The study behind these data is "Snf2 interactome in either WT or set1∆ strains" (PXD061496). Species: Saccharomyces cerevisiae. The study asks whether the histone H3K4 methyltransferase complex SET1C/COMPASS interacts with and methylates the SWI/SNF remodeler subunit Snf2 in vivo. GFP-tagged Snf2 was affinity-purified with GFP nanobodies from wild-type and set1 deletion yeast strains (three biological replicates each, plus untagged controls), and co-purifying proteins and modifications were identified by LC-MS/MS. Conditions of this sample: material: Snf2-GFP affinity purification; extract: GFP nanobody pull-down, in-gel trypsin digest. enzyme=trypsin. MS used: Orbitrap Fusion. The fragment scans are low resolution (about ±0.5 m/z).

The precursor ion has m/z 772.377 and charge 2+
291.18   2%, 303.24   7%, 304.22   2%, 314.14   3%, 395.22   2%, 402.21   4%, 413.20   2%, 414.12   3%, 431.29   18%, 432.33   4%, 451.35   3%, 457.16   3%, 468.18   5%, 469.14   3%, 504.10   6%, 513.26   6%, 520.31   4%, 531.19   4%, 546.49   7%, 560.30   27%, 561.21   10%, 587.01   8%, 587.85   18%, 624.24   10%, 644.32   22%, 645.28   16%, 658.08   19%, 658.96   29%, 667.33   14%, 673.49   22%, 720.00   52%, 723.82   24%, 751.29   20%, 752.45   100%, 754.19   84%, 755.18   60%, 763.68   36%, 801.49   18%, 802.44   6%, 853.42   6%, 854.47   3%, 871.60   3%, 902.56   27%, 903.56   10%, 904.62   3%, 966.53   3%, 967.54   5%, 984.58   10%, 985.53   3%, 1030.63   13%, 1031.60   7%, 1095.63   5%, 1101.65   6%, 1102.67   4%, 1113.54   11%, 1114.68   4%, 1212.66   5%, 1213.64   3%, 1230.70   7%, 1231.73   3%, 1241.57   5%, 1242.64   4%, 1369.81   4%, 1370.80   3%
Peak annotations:
303.24 → y2+ +QR
431.29 → y3+ +Q
560.30 → y4+ +E
673.49 → y5+ +L
801.49 → y6+ +Q
902.56 → y7+ +T
1030.63 → y8+ +Q
1101.65 → y9+ +A
1230.70 → y10+ +T[Formyl]
314.14 → b3+ +GQQ
871.60 → b8+
984.58 → b9+ +L
1113.54 → b10+ +E
1241.57 → b11+ +Q
1369.81 → b12+ +Q
413.20 → y3-H2O+
1212.66 → y10-H2O+
853.42 → b8-H2O+
966.53 → b9-H2O+
967.54 → b9-NH3+
1095.63 → b10-H2O+
763.68 → precursor-H2O++
432.33 → y3+ isotope
561.21 → y4+ isotope
802.44 → y6+ isotope
903.56 → y7+ isotope
985.53 → b9+ isotope
1031.60 → y8+ isotope
1102.67 → y9+ isotope
1114.68 → b10+ isotope
1231.73 → y10+ isotope
1242.64 → b11+ isotope
1370.80 → b12+ isotope
What it could be:
1. GQQT[Formyl]AQTQLEQQR (prob. 0.90)
Elemental formula: C61H102N22O25
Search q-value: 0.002
Taxon: Saccharomyces cerevisiae
Neutral mass: 1542.739 Da